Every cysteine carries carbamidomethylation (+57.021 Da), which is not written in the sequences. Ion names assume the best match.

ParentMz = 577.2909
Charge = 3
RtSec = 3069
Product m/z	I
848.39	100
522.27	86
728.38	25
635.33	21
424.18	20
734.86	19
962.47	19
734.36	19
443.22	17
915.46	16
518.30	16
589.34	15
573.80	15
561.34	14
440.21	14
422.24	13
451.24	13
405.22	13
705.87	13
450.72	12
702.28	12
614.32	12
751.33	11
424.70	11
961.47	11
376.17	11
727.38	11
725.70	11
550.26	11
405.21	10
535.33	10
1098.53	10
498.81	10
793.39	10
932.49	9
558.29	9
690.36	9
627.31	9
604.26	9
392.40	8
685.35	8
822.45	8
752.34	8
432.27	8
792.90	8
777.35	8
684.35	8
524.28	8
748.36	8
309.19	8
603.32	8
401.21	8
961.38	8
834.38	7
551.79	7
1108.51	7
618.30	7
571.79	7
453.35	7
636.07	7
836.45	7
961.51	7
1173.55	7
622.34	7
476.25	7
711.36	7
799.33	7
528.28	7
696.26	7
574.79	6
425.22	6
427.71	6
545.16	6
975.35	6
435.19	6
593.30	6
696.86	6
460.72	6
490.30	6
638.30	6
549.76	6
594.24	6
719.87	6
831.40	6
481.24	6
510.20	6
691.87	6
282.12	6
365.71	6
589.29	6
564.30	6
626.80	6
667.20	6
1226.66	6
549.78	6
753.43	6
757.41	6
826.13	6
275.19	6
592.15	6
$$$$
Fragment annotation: 425.22 = y(3) +MFK, 522.27 = y(4) +P, 751.33 = y(6) +ND, 376.17 = y(6)++, 848.39 = y(7) +P, 424.70 = y(7)++, 961.47 = y(8) +L, 481.24 = y(8)++, 1098.53 = y(9) +H, 549.78 = y(9)++, 635.33 = y(10)++ +K(+43.01), 691.87 = y(11)++ +L, 727.38 = y(12)++ +A, 626.80 = y(10)-NH3++, 443.22 = b(4)-H2O, 614.32 = b(5)-H2O, 961.51 = b(8)-H2O, 424.18 = PNDP internal, 440.21 = LPND internal, 535.33 = LK(+43.01)HL internal, 702.28 = PNDPMF internal, 627.31 = y(10)-NH3++ isotope
Putative peptide: EFALK(+43.01)HLPNDPMFK
Confidence: very likely, 90%
Mods: carbamylation on K5 | Elemental formula: C80H120N20O21S | Theoretical neutral mass: 1728.8658 Da | Share of listed intensity explained: 37% | Bond coverage: 9 of 13 | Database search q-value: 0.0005 | Observed mass: 1728.851 Da | Order not shown by the fragments: E1-F2, N9-D10, M12-K14

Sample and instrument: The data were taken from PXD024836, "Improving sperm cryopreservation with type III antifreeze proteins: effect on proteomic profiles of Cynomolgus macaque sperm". Digestion: trypsin. The spectra were recorded on timsTOF Pro.